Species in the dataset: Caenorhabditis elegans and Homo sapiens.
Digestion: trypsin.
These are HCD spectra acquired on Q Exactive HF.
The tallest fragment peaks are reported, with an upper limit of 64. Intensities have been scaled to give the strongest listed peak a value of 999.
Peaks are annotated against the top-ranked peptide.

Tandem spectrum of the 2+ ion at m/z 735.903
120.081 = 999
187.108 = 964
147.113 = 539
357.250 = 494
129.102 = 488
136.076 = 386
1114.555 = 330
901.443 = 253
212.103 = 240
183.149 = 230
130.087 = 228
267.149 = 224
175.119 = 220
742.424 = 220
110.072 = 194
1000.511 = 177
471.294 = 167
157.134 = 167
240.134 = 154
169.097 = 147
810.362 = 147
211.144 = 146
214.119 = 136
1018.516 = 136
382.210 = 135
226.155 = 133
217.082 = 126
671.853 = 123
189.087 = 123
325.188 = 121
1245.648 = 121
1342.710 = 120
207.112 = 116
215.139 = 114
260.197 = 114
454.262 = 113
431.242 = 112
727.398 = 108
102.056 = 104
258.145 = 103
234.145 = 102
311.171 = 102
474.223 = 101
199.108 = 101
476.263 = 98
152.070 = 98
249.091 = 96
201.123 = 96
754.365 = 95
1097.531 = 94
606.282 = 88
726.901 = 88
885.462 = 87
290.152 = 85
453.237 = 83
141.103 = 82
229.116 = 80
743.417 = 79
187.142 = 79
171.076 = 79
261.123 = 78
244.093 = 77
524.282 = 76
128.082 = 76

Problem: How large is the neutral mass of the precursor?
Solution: Using (m/z − 1.00728) × 2, the mass is 1469.791 Da.

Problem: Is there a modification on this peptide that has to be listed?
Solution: No, there is none to report.

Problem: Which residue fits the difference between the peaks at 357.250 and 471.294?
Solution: Between the peaks lies a gap of 114.044, matching asparagine (N), for which the residue mass is 114.043.

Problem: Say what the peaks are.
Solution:
  120.08 imm(F)
  147.11 y1
  357.25 y3
  129.10 y1-H2O
  1114.56 b10
  901.44 b8
  130.09 y1-NH3
  1000.51 b9
  471.29 y4
  1018.52 y9
  226.16 b2
  671.85 y12^2+
  325.19 int PNL
  1245.65 y11
  1342.71 y12
  260.20 y2
  454.26 y4-NH3
  727.40 parent-H2O^2+ 13C
  102.06 imm(E)
  311.17 int VNP
  1097.53 b10-NH3
  726.90 parent-H2O^2+

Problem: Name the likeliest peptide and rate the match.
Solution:
* KPNLDEGFVNPLK, 0.99

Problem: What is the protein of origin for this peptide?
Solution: Large ribosomal subunit protein uL22m (mrpl-22, Q9XX18, Caenorhabditis elegans), residues 72 to 84.

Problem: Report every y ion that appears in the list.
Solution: y1, y2, y3, y4, y9, y11 and y12.

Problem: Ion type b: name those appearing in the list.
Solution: b2, b8, b9 and b10.

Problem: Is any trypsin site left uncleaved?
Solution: None were missed.